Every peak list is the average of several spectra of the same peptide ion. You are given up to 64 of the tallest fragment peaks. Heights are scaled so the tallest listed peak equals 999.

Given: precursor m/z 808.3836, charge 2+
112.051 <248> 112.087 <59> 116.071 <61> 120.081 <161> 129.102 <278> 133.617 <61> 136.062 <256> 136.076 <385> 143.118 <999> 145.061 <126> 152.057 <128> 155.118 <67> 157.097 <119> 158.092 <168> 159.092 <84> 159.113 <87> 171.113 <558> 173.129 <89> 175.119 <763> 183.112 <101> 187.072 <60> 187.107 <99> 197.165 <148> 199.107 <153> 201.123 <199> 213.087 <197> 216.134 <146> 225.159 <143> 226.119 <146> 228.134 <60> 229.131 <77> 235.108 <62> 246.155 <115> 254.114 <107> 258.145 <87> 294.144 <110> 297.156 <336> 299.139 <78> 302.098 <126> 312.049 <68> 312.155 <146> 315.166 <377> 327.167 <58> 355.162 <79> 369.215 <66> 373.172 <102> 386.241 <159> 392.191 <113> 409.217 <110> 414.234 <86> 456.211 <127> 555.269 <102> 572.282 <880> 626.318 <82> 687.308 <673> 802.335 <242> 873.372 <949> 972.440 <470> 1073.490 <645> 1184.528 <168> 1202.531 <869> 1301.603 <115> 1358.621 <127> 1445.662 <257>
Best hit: AVSGVETVADDYYAR, probability 0.99
Elemental formula: C70H106N18O26
Calculated monoisotopic mass: 1614.7526 Da
Intensity explained: 79%
Residues the ladder does not order: A1-V2
Ion assignments:
175.119 y1
246.155 y2
409.217 y3
572.282 y4
687.308 y5
802.335 y6
873.372 y7
972.440 y8
1073.490 y9
1202.531 y10
1301.603 y11
1358.621 y12
1445.662 y13
171.113 b2
258.145 b3
315.166 b4
414.234 b5
158.092 y1-NH3
229.131 y2-NH3
392.191 y3-NH3
1184.528 y10-H2O
297.156 b4-H2O
626.318 b7-H2O
143.118 a2
386.241 a5
129.102 internal GV-CO
145.061 internal SG
157.097 internal GV
159.113 internal VS-CO
173.129 internal TV-CO
183.112 internal TV-H2O
187.072 internal AD
187.107 internal VS
201.123 internal TV
235.108 internal YA
302.098 internal ADD
373.172 internal SGVE
112.087 immonium R-NH3
136.076 immonium Y

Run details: organism=Escherichia coli. Peptide fragmentation: HCD.